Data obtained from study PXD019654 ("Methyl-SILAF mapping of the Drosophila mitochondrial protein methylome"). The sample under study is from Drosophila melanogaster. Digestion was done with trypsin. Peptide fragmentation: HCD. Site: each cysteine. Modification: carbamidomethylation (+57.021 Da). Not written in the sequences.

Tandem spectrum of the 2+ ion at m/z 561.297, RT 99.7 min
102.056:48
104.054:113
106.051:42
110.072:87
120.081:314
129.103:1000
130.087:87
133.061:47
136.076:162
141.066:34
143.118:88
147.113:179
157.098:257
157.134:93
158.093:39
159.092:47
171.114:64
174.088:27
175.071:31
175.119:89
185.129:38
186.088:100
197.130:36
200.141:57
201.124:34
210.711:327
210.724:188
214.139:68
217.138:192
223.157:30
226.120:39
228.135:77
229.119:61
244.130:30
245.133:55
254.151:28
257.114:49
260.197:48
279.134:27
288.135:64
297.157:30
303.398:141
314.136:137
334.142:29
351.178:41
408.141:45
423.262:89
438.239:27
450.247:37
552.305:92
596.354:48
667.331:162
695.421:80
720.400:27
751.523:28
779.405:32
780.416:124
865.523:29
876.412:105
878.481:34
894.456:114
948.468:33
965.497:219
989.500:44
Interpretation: GVANIDEYLK 99%
Elemental formula: C50H80N12O17; Backbone bonds with an ion: 8 of 9; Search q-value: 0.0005; From protein: Large ribosomal subunit protein bL19m (mRpL19, Q9VHN6); Protein positions: 231-240; Neutral mass: 1120.579 Da; Order not fixed by the main ion series: G1-V2
Annotated peaks:
| m/z | ion |
|---|---|
| 147.113 | y_1 |
| 260.197 | y_2 |
| 423.262 | y_3 |
| 552.305 | y_4 |
| 667.331 | y_5 |
| 780.416 | y_6 |
| 894.456 | y_7 |
| 965.497 | y_8 |
| 157.098 | b_2 |
| 228.135 | b_3 |
| 130.087 | y_1-NH3 |
| 948.468 | y_8-NH3 |
| 438.239 | b_5-NH3 |
| 129.103 | a_2 |
| 200.141 | a_3 |
| 143.118 | int VA-CO |
| 158.093 | int AN-CO |
| 171.114 | int VA |
| 186.088 | int AN |
| 201.124 | int ID-CO |
| 229.119 | int ID |
| 408.141 | int DEY |
| 102.056 | imm. E |
| 136.076 | imm. Y |